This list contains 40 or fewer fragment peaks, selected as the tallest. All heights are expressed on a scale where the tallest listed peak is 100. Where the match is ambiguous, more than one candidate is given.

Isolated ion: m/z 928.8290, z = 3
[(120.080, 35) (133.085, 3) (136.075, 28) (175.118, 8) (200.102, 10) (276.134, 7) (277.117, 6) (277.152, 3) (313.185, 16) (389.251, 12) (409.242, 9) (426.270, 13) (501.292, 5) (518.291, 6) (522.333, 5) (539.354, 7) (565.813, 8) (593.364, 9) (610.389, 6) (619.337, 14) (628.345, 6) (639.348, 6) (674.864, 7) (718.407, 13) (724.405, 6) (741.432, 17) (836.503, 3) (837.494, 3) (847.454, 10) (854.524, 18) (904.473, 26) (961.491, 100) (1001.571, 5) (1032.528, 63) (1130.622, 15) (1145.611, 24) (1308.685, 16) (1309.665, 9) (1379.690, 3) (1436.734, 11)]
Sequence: QAIIIAMIFEFAGAYLAGGEVTETIR
Est. probability: 99%
Modified residues: none
Chemical formula: C128H202N30O37S
Matched intensity: 92%
Bonds covered: 21 of 25
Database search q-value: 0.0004
Measured neutral mass: 2783.465 Da
Fragment annotation:
| m/z | ion |
|---|---|
| 175.118 | y1+ |
| 389.251 | y3+ |
| 518.291 | y4+ |
| 619.337 | y5+ |
| 718.407 | y6+ |
| 847.454 | y7+ |
| 904.473 | y8+ |
| 961.491 | y9+ |
| 1032.528 | y10+ |
| 1145.611 | y11+ |
| 1308.685 | y12+ |
| 1436.734 | y14+ |
| 200.102 | b2+ |
| 313.185 | b3+ |
| 426.270 | b4+ |
| 539.354 | b5+ |
| 610.389 | b6+ |
| 741.432 | b7+ |
| 854.524 | b8+ |
| 1001.571 | b9+ |
| 1130.622 | b10+ |
| 409.242 | b4-NH3+ |
| 522.333 | b5-NH3+ |
| 593.364 | b6-NH3+ |
| 724.405 | b7-NH3+ |
| 836.503 | b8-H2O+ |
| 837.494 | b8-NH3+ |
| 276.134 | internal-FAG |
| 277.117 | internal-FE |
| 277.152 | internal-YL |
| 120.080 | F immonium |
| 136.075 | Y immonium |

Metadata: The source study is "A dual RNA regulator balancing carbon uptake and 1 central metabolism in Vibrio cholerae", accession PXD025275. The sample was taken from Vibrio cholerae O1 biovar El Tor str. N16961. Recorded for this sample: material: cell lysate immunoprecipitate; genotype: wild type with empty vector control; treatment: anti-FLAG pull-down; medium: LB; time: mid-log phase. Proteolytic enzyme: trypsin. Setup: Q Exactive Plus, HCD.